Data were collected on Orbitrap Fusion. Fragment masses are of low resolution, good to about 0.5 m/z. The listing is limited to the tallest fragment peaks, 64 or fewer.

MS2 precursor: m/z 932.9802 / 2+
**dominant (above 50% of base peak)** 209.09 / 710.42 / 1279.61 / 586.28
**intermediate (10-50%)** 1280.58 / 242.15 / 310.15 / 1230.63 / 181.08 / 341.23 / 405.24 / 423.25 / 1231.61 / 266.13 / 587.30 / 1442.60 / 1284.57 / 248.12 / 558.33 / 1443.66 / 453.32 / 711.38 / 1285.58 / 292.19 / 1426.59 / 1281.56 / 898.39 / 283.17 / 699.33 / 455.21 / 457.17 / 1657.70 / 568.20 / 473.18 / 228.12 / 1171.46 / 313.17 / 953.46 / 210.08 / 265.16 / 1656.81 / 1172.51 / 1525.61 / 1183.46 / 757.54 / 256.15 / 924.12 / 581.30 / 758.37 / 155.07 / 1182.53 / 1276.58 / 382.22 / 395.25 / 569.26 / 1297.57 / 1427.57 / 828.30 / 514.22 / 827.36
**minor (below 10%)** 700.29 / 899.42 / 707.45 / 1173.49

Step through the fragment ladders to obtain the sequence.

The precursor ion at m/z 932.9802 carries charge 2+, so its neutral mass is 1863.946 Da.

y series, C-terminal residue first, counted from water plus a proton (19.018):
y ion 155.07: +136.05 = residues left unassigned
y ion 283.17: +128.10 = K/Q
y ion 382.22: +99.05 = V
y ion 453.32: +71.10 = A
y ion 581.30: +127.98 = K/Q
y ion 1182.53: +601.23 = residues left unassigned
y ion 1279.61: +97.08 = P
y ion 1442.60: +162.99 = Y
y ion 1656.81: +214.21 = a gap (could be D + V, or L/I + T, in either order)
Delta mass, final y ion to intact peptide (MH+): 208.14 = a gap (could be A + H, in either order)

b series from the N-terminal end, starting value H+ (1.007):
b2 209.09: +208.08 = a gap (could be A + H, in either order)
b3 310.15: +101.06 = T
b4 423.25: +113.10 = L/I
b5 586.28: +163.03 = Y
b ion 1171.46: +585.18 = residues left unassigned
b ion 1284.57: +113.11 = L/I

Between the cleavages of b 1171.46 and y 1182.53, by the precursor mass: 488.03 = residues left unassigned

From these steps alone: [208.08]TLYP[488.03]L(K/Q)AV(K/Q)[136.05]. Read L as L or I.

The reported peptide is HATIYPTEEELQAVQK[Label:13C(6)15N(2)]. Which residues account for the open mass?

208.08 = HA (calculated 208.096)
488.03 = TEEE (calculated 488.175)
136.05 = K[Label:13C(6)15N(2)] (calculated 136.109)
The whole peptide comes to 1863.946 Da, against 1863.946 measured.

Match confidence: 0.99
Fragment annotation:
155.07: y1
181.08: a2
209.09: b2
265.16: y2-H2O
266.13: y2-NH3
283.17: y2
292.19: b3-H2O
310.15: b3
382.22: y3
395.25: a4
405.24: b4-H2O
423.25: b4
453.32: y4
457.17: b8²⁺
558.33: a5
568.20: b5-H2O
581.30: y5
586.28: b5
587.30: b5 M+1
924.12: precursor-H2O²⁺
1171.46: b10
1172.51: b10 M+1
1182.53: y10
1279.61: y11
1280.58: y11 M+1
1284.57: b11
1285.58: b11 M+1
1442.60: y12
1443.66: y12 M+1
1656.81: y14
1657.70: y14 M+1